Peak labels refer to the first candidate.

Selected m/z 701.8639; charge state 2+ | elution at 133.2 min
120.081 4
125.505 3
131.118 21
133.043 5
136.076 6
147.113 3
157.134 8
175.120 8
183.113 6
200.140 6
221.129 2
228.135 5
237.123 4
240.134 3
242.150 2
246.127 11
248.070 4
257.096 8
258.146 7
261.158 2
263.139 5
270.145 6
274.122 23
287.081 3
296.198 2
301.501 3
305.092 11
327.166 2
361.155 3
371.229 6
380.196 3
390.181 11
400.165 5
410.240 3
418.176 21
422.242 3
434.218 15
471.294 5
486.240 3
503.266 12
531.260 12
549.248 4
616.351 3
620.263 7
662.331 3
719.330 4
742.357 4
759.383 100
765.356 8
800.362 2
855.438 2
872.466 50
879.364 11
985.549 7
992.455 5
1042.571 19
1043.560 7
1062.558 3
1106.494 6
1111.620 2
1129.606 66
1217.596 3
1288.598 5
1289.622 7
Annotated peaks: 175.120 y1+ +R, 434.218 y3+ +QM, 549.248 y4+ +D, 662.331 y5+ +I, 759.383 y6+ +P, 380.196 y6++, 872.466 y7+ +L, 985.549 y8+ +I, 1042.571 y9+ +G, 1129.606 y10+ +S, 274.122 b2+ +IC(cam), 361.155 b3+ +S, 418.176 b4+ +G, 531.260 b5+ +I, 742.357 y6-NH3+, 855.438 y7-NH3+, 400.165 b4-H2O+, 246.127 a2+, 390.181 a4+, 503.266 a5+, 240.134 internal-SGI-H2O, 248.070 internal-C(cam)S, 258.146 internal-SGI, 287.081 internal-C(cam)SG-H2O, 305.092 internal-C(cam)SG, 371.229 internal-SGIL, 133.043 imm(C(cam))
Ranked matches:
#1 IC(cam)SGILPIDQMR: 99%
Modifications: carbamidomethylation on C2
Molecular formula: C59H103N17O18S2
Error: +1.7 ppm
Explained intensity: 70%
Bonds covered: 9 of 11
Measured neutral mass: 1401.713 Da
Termini: one end was not made by the enzyme

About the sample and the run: The sample: organism: Gallus gallus; fraction: high-pH fraction 7. The digesting enzyme was trypsin. Precursors were fragmented using HCD; instrument: Q Exactive.